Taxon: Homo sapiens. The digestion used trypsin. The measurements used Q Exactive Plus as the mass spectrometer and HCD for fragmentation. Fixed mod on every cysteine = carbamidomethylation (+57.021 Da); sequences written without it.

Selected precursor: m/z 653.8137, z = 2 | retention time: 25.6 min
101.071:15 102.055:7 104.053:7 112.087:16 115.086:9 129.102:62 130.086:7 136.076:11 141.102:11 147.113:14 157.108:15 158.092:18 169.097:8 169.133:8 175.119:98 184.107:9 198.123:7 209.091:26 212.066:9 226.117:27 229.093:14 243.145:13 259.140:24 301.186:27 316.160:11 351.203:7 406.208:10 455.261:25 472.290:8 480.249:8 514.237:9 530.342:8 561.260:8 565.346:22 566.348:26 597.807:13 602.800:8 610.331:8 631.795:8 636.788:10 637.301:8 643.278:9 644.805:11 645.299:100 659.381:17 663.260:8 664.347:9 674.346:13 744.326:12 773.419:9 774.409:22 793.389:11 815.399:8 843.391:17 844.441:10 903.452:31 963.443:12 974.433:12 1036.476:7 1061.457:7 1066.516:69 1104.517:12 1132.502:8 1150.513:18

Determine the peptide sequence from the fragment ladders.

Neutral precursor mass: 1305.613 Da, from m/z 653.8137 at charge 2+.

Start at 19.018 (water plus a proton) and follow the y series from the C-terminus:
y1 175.119: +156.101 = R
y? 664.347: +489.228 = an unresolved gap
y? 793.389: +129.042 = E
y? 1036.476: +243.087 = tentatively D + Q, or E + N, or G + W, order unknown
y? 1150.513: +114.037 = N
Last y -> MH+ (whole peptide): 156.11 = R

For the b series, read from the N-terminus and start from a proton (1.007):
b? 514.237: +513.230 = an unresolved gap
b? 643.278: +129.041 = E
b? 744.326: +101.048 = T
b? 843.391: +99.065 = V
b? 974.433: +131.042 = M
b? 1061.457: +87.024 = S
b? 1132.502: +71.045 = A
Last b ion to MH+ minus water: 156.11 = R

Together the steps give RN<gap 243.087>ETVMSAR, with each open stretch written as its mass.

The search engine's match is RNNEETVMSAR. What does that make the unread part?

- NE: calculated 243.086, observed 243.087
Its calculated mass is 1305.610 Da, and the precursor gives 1305.613.

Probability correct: 0.99
Labelled peaks:
102.06	E immonium
104.05	M immonium
112.09	R-NH3 immonium
157.11	y1-H2O+
158.09	y1-NH3+
175.12	y1+
316.16	y3-NH3+
514.24	b4+
643.28	b5+
644.81	precursor-H2O++
645.30	precursor-NH3++
664.35	y6+
744.33	b6+
793.39	y7+
815.40	a7+
843.39	b7+
974.43	b8+
1036.48	y9+
1061.46	b9+
1132.50	b10+
1150.51	y10+